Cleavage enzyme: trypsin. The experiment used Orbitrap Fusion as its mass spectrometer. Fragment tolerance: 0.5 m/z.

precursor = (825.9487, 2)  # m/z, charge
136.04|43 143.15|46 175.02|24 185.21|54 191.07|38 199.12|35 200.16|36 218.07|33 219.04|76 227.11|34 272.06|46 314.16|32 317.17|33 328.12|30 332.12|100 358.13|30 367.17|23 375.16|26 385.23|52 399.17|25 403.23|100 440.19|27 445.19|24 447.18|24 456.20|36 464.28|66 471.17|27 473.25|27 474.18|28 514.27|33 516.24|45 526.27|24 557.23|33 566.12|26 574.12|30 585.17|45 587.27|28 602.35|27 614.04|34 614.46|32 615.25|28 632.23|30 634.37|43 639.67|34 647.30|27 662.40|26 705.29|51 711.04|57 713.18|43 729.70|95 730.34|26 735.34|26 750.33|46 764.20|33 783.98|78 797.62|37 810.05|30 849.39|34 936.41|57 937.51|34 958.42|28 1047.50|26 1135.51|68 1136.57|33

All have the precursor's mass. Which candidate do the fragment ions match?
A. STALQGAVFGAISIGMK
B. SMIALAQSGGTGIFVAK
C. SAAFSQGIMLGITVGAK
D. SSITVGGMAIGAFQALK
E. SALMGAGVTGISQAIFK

Choice B (SMIALAQSGGTGIFVAK). Matched fragment ions of the b and y series: 1 for A, 13 for B, 4 for C, 3 for D and 3 for E.

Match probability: 99%
Marked peaks:
218.07,y2
317.17,y3
464.28,y4
634.37,y6
735.34,y7
849.39,y9
936.41,y10
1135.51,y12
219.04,b2
332.12,b3
403.23,b4
516.24,b5
587.27,b6
447.18,y4-NH3
1047.50,y11-NH3
314.16,b3-H2O
191.07,a2
375.16,a4
937.51,y10 isotope
1136.57,y12 isotope